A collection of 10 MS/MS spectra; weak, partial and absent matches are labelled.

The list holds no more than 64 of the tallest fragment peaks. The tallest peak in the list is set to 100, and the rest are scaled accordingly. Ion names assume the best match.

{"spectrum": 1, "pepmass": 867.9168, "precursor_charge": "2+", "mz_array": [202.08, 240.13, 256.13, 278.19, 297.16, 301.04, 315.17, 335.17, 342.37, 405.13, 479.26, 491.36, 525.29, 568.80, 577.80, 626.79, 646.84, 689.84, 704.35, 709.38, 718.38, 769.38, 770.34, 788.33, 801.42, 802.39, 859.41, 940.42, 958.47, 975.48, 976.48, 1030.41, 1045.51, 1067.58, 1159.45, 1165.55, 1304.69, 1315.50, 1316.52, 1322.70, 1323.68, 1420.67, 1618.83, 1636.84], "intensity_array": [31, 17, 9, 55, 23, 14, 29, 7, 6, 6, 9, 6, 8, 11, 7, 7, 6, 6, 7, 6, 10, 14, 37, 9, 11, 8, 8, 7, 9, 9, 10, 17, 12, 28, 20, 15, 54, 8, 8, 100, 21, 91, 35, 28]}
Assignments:
y2	278.19
y10	1165.55
y11²⁺	626.79
y13	1420.67
b2	202.08
b3	315.17
y11-H3PO4²⁺	577.80
y13-H3PO4	1322.70
y15-NH3²⁺	802.39
b3-H2O	297.16
prec-NH3²⁺	859.41
internal-PAS	256.13
First choice: NSLPASPAHQLSSS(ph)PR(+6)
Probability correct: 0.75
Also possible: NSLPASPAHQLS(ph)SSPR(+6) [0.05]

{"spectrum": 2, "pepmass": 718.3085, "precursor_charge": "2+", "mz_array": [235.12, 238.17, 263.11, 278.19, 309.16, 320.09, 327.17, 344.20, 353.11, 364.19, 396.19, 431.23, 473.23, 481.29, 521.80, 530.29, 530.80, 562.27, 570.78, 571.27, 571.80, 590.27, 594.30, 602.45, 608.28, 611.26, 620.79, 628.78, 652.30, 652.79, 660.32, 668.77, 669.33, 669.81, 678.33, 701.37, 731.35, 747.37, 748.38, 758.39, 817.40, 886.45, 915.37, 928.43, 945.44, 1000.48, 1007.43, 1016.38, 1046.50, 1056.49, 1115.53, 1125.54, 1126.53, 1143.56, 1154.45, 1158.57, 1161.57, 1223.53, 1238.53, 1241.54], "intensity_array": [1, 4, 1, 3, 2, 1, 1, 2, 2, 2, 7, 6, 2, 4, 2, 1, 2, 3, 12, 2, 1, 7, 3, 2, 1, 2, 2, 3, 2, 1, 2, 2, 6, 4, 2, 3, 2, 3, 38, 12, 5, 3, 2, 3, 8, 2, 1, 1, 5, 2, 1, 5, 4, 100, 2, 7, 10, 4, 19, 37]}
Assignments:
y2	344.20
y3	431.23
y4	594.30
y6	748.38
y7	915.37
y10	1241.54
y6-NH3	731.35
y7-H3PO4	817.40
y8-H3PO4²⁺	473.23
y9-H3PO4	1046.50
y10-H3PO4	1143.56
y10-H2O	1223.53
b6-H3PO4	590.27
prec-H3PO4²⁺	669.33
internal-HP	235.12
internal-PTQ-H2O	309.16
internal-PTQ	327.17
First choice: GHPTQS(ph)PGYSYR(+6)
Probability correct: 0.99

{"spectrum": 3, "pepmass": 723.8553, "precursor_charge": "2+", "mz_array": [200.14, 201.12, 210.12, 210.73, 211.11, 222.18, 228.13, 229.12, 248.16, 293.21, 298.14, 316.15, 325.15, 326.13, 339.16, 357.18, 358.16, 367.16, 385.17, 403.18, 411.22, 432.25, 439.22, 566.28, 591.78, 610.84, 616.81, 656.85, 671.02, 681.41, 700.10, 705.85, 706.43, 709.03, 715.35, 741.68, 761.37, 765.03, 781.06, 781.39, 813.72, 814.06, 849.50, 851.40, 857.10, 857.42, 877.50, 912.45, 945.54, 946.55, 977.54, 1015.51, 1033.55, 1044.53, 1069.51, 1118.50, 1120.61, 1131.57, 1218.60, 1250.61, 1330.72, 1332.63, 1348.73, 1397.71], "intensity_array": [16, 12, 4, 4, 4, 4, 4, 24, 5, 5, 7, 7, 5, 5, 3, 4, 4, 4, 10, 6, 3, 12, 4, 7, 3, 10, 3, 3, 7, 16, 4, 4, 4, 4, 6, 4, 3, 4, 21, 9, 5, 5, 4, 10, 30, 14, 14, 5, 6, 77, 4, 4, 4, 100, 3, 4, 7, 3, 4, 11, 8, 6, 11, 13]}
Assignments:
y2	222.18
y3	293.21
y7	681.41
y10	1044.53
y11	1131.57
y11²⁺	566.28
y12	1218.60
b2	229.12
b3	316.15
b4	403.18
y9-H3PO4	849.50
y10-H3PO4	946.55
y12-H3PO4	1120.61
b2-H2O	211.11
b3-H2O	298.14
b4-H2O	385.17
a2	201.12
First choice: LDSSPS(ph)VSSTLAAK(+4)
Probability correct: 0.90

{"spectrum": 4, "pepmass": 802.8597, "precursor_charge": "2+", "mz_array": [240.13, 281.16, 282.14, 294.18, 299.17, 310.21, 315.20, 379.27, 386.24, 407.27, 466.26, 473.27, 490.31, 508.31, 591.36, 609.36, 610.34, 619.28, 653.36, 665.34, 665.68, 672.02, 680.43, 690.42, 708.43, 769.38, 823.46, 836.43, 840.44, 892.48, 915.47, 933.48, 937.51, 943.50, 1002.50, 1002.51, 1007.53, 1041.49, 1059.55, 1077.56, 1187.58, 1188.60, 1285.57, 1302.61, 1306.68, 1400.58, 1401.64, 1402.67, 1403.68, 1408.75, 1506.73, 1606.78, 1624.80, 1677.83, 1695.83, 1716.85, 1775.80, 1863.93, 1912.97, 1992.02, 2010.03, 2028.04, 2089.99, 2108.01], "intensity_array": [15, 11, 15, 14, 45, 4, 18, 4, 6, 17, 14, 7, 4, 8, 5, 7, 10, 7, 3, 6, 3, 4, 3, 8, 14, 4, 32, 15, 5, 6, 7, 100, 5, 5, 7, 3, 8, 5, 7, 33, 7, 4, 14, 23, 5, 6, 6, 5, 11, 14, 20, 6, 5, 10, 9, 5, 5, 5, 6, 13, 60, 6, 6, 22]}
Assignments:
y4	466.26
y7	823.46
y11	1306.68
y8-H3PO4	892.48
b9-H3PO4	1041.49
First choice: MS(ph)PSK(+4)S(ph)PFLPSMK(+4)
Probability correct: 0.40

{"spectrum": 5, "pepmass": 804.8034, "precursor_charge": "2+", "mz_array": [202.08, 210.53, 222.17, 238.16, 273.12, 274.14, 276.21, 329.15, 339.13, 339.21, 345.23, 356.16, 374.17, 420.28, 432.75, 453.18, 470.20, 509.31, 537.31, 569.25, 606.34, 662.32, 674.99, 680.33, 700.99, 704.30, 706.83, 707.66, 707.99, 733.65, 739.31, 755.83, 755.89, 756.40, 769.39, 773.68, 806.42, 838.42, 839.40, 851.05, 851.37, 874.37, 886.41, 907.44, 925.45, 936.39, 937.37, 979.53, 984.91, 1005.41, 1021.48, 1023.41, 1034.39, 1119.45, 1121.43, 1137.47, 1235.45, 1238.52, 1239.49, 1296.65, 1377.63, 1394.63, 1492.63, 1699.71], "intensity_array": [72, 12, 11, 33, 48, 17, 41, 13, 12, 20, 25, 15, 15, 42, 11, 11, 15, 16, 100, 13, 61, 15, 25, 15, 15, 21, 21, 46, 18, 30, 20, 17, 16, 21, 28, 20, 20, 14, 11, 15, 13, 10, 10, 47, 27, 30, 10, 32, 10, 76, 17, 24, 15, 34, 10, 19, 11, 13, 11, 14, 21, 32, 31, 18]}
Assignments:
y2	238.16
y3	339.21
y5	537.31
y6	704.30
y8	1034.39
y10	1235.45
b2	202.08
b3	273.12
b4	374.17
y6-H3PO4	606.34
y7-H3PO4	769.39
y8-H3PO4	936.39
y9-H3PO4	1023.41
y10-H3PO4	1137.47
y11-H3PO4	1238.52
b4-H2O	356.16
b5-H2O	470.20
First choice: SNATNSS(ph)YS(ph)PTTGR(+6)
Probability correct: 0.95

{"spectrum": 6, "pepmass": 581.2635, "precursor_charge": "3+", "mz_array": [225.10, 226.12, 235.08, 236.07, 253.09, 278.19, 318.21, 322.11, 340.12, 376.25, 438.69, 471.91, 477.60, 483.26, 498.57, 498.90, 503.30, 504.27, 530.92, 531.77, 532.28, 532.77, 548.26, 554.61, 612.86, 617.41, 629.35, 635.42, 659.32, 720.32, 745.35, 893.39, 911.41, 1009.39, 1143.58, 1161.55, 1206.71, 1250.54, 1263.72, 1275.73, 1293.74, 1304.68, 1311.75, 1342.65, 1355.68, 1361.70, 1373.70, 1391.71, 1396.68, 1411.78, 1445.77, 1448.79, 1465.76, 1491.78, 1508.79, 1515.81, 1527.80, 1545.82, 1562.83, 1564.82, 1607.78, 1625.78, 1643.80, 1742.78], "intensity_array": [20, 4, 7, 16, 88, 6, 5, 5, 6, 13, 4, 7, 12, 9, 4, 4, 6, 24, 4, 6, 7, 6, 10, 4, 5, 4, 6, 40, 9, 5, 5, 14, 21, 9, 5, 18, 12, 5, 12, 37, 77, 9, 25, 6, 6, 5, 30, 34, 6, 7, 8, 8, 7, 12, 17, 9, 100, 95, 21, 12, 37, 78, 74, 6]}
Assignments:
y3	376.25
y5	635.42
y5²⁺	318.21
y12²⁺	745.35
b2	253.09
y11-H2O	1304.68
y11-H3PO4²⁺	612.86
y12-H3PO4	1391.71
b2-H2O	235.08
b3-H3PO4	322.11
b9-H3PO4	1009.39
a2	225.10
First choice: DHS(ph)SSR(+6)PSS(ph)PR(+6)PQK(+4)
Probability correct: 0.30
Also possible: DHSSS(ph)R(+6)PSS(ph)PR(+6)PQK(+4) [0.10]; DHSS(ph)SR(+6)PSS(ph)PR(+6)PQK(+4) [0.10]; DHSSSR(+6)PS(ph)S(ph)PR(+6)PQK(+4) [0.05]

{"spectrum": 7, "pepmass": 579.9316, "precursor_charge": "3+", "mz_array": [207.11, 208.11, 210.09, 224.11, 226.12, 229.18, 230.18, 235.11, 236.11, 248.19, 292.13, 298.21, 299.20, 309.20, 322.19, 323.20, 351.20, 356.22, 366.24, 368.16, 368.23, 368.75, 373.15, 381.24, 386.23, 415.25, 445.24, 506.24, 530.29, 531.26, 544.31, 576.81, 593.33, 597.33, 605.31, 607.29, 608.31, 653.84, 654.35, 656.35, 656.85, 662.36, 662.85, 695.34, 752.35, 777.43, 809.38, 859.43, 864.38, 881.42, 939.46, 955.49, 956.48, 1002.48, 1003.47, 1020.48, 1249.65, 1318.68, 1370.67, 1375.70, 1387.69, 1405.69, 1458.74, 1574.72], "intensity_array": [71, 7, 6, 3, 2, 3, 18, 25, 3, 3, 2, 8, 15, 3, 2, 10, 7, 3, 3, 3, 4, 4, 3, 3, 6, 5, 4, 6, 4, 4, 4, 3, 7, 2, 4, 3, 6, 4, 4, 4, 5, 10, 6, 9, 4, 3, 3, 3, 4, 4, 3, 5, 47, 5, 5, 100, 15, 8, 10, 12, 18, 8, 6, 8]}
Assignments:
y2	298.21
y3	445.24
y4	608.31
y5	695.34
y6	809.38
y8	1020.48
y9²⁺	576.81
y10	1249.65
y12²⁺	752.35
y13	1574.72
b2	235.11
y3-CH4SO	381.24
y4-CH4SO	544.31
y7-CH4SO	859.43
y8-CH4SO	956.48
y8-H2O	1002.48
y11-H3PO4	1318.68
y12-H3PO4	1405.69
a2	207.11
internal-PK(+4)	230.18
First choice: YASS(ph)PK(+4)PNNSYM(ox)FK(+4)
Probability correct: 0.80
Also possible: YAS(ph)SPK(+4)PNNSYM(ox)FK(+4) [0.20]

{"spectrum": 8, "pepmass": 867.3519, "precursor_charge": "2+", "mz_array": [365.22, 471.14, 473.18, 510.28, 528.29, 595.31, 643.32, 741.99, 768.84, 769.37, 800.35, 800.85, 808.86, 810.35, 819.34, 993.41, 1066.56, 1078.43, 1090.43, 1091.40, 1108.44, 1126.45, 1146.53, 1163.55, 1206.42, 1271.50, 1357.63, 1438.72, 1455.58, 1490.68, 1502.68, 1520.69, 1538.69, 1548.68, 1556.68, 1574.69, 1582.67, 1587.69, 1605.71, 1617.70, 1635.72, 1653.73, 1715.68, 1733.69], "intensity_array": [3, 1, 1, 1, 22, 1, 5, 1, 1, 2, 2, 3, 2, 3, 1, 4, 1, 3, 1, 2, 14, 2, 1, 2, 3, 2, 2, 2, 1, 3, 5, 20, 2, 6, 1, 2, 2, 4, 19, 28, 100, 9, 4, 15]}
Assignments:
y3	365.22
y4	528.29
y5	643.32
b4	473.18
b9	1091.40
b10	1206.42
y4-H2O	510.28
y10-H3PO4	1163.55
y12-H3PO4	1357.63
y13-H3PO4	1520.69
y13-H2O²⁺	800.85
b9-H3PO4	993.41
b10-H3PO4	1108.44
b11-H3PO4	1271.50
First choice: DYGHS(ph)SSR(+6)DDYPSR(+6)
Probability correct: 0.35
Also possible: DYGHSSS(ph)R(+6)DDYPSR(+6) [0.25]; DYGHSS(ph)SR(+6)DDYPSR(+6) [0.25]

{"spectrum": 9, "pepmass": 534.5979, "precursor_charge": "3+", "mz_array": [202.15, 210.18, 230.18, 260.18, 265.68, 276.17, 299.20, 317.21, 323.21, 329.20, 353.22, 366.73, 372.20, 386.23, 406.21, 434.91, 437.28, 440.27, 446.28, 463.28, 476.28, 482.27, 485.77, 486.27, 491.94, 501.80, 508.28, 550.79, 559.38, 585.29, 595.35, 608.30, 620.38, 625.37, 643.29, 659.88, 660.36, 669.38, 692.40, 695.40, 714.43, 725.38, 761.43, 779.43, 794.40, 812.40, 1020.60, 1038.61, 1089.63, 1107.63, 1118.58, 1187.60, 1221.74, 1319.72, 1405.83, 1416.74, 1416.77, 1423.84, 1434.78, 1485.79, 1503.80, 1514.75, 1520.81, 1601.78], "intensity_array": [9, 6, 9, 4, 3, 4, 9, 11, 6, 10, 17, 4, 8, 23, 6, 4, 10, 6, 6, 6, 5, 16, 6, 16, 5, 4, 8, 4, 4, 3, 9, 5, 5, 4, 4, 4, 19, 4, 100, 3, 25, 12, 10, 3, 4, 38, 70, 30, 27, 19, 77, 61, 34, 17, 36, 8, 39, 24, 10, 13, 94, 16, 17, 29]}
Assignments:
y3	353.22
y4	482.27
y5	595.35
y6	692.40
y9	1118.58
y10²⁺	643.29
y12	1514.75
b3	317.21
b6²⁺	372.20
y7-H3PO4	761.43
y9-H3PO4	1020.60
y9-H2O²⁺	550.79
y10-H3PO4	1187.60
y11-H3PO4	1319.72
y11-H3PO4²⁺	660.36
y12-H3PO4	1416.77
b3-H2O	299.20
b4-H3PO4	386.23
b6-H2O	725.38
b6-H3PO4²⁺	323.21
b7-H3PO4	812.40
prec	1601.78
internal-PK(+4)	230.18
internal-PR(+6)	260.18
First choice: SPK(+4)S(ph)PR(+6)S(ph)PLEATR(+6)
Probability correct: 0.95

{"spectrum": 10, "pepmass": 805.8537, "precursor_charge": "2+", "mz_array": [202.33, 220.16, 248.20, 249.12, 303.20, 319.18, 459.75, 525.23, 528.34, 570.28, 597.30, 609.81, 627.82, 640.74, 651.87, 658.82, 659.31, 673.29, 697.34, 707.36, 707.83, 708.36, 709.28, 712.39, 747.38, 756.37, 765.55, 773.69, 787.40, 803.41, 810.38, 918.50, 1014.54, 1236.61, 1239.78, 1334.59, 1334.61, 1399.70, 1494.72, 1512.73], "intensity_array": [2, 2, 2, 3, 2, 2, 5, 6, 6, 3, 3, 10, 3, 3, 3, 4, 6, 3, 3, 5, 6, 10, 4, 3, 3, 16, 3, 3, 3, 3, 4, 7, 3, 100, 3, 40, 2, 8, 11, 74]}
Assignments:
y4	528.34
y6	810.38
y11	1334.59
y6-H3PO4	712.39
y10-H3PO4²⁺	570.28
y11-H3PO4	1236.61
a2	249.12
internal-PPQSD	525.23
First choice: FEPPQSDS(ph)DGQR(+6)R(+6)
Probability correct: 0.55

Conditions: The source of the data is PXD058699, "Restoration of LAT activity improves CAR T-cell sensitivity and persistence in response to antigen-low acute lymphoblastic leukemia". In terms of species, the sample is from Homo sapiens. SDS/TCEP lysis, SP3 digestion with Lys-C/trypsin, TiO2 then Fe-NTA phosphopeptide enrichment, high-pH C18 fractionation into 12 concatenated fractions; SILAC (light/medium/heavy) analysed on Q Exactive HF-X. The protease here was trypsin. Instrument used: Q Exactive HF-X. The peak lists were processed by MaxQuant, which moves fragments of known charge to their 1+ m/z.